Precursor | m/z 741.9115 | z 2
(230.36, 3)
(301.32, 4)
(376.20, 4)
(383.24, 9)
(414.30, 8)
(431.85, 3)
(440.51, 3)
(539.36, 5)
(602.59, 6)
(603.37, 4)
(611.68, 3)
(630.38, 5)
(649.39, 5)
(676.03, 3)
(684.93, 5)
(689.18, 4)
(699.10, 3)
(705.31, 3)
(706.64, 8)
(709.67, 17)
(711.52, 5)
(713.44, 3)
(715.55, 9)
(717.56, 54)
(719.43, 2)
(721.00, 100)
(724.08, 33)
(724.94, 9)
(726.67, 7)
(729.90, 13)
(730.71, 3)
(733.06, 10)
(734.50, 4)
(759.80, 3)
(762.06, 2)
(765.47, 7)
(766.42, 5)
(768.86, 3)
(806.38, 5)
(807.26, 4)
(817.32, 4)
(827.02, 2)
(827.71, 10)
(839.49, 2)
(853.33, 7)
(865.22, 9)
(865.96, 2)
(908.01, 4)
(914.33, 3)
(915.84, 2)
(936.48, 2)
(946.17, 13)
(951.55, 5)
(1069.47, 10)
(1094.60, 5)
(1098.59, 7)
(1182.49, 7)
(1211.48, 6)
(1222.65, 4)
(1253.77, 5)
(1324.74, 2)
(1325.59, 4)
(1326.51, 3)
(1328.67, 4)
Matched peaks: 853.33 y_7, 1069.47 y_9 +SE, 1182.49 y_10 +I, 301.32 b_1 +[+229.1629]-A, 414.30 b_2 +I, 630.38 b_4 +SE, 717.56 b_5 +S, 951.55 b_7 +YA, 1098.59 b_8 +F, 733.06 parent-H2O(2+)
Proposed peptide: [+229.1629]-AISESYAFLPR
Assignment confidence: secure
Close rivals: none
Modified residues: a TMT 6/10/11-plex tag on the N-terminus; Elemental formula: C66[13C]4H108N15[15N]O19; Mass error: +0.2 ppm; Matched intensity: 23%; Backbone bonds with an ion: 6 of 10; From protein: Nucleolar protein 4 (Nol4, P60954); Residues whose order the peaks leave open: S3-E4, Y6-A7, L9-R11

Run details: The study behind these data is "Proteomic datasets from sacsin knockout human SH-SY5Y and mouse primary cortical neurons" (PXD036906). Material from Mus musculus was analysed. The proteins had been digested by trypsin. Fragmented by CID. Fragment masses are of low resolution, good to about 0.5 m/z.